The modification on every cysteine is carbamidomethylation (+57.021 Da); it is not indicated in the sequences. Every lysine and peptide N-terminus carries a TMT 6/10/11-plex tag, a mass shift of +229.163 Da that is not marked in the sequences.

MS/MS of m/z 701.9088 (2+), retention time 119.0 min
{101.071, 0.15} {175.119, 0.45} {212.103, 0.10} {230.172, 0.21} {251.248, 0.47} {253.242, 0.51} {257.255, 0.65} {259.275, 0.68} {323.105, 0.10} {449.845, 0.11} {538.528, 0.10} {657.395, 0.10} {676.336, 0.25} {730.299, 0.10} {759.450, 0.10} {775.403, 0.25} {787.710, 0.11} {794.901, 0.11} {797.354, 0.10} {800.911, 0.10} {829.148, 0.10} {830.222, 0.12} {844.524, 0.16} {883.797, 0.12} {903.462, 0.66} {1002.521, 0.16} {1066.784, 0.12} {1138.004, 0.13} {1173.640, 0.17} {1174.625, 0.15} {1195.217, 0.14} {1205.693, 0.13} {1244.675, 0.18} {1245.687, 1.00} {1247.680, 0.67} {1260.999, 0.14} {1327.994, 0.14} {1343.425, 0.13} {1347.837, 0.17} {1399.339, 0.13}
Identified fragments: 175.119 [y1 +R]; 676.336 [b4]; 775.403 [b5 +V]; 903.462 [b6 +Q]; 1002.521 [b7 +V]; 101.071 [Imm-Q]; 230.172 [intact tag]
Interpretation: SEETVQVLLR
How sure: 98%
PTMs: only the fixed ones
Precursor mass error: +0.0 ppm
Share of listed intensity explained: 23%
Backbone bonds with an ion: 5 of 9
Precursor neutral mass: 1401.803 Da

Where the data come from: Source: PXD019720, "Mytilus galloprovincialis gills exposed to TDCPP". The biological material was derived from Mytilus galloprovincialis. Mediterranean mussels were exposed for 7 and 28 days to seawater (control), an acetone solvent control, or 10 µg/L of the flame retardant TDCPP, and their gill proteomes were compared. Gill protein pools from the six treatments were labelled with TMT 6-plex, with one pool per treatment in each of three multiplexed experiments. Each experiment was split into eight high-pH reversed-phase fractions. The peptides come from proteins digested with trypsin. Instrument = LTQ Orbitrap Elite.